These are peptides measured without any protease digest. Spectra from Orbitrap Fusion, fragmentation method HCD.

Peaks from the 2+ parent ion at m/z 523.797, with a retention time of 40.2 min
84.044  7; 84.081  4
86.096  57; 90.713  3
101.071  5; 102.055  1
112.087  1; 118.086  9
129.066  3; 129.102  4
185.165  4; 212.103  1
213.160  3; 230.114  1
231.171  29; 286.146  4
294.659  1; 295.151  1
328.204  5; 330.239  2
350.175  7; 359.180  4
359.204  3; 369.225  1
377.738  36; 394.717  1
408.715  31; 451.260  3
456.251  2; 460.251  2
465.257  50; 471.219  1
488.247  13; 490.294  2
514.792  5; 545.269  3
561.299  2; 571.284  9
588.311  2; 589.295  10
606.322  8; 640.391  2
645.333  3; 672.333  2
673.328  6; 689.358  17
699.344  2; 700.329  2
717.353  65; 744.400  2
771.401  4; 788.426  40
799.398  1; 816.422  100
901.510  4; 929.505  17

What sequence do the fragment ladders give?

Precursor m/z 523.797, charge 2+, neutral mass 1045.579 Da.

y series, reading in from the C-terminus, initial value water plus a proton (19.018):
y1 118.086: +99.068 = V
y2 231.171: +113.085 = L/I
y3 330.239: +99.068 = V
What remains between the final y ion and the whole peptide (MH+)? 716.35 = a gap that this step does not resolve

Start at 1.007 (a proton) and follow the b series from the N-terminus:
b(n) 359.204: +358.197 = a gap that this step does not resolve
b(n) 488.247: +129.043 = E
b(n) 589.295: +101.048 = T
b(n) 717.353: +128.058 = Q
b(n) 816.422: +99.069 = V
b(n) 929.505: +113.083 = L/I
Gap from the last b ion to MH+ - H2O: 99.07 = V

These steps get as far as [358.197 Da]ETQVLV, leaving the gaps open. L is written for L/I.

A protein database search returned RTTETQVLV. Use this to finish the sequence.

RTT accounts for the 358.197 gap (calc. 358.196).
Calculated mass 1045.577 Da; observed 1045.579 Da.

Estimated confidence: 0.99
Assigned peaks:
816.422: b_7
717.353: b_6
86.096: imm(L/I)
465.257: b_8++
788.426: a_7
408.715: b_7++
231.171: y_2
689.358: a_6
929.505: b_8
488.247: b_4
589.295: b_5
571.284: b_5-H2O
118.086: y_1
84.044: imm(E-H2O)
350.175: b_6-H2O++
514.792: prec-H2O++
101.071: imm(Q)
286.146: b_5-H2O++
359.180: b_6++
901.510: a_8
359.204: b_3
213.160: y_2-H2O
456.251: b_8-H2O++
460.251: a_4
330.239: y_3
561.299: a_5
700.329: b_6-NH3
699.344: b_6-H2O
230.114: int(TQ)
295.151: b_5++
212.103: int(TQ-H2O)
112.087: imm(R-NH3)
799.398: b_7-NH3
102.055: imm(E)
471.219: b_4-NH3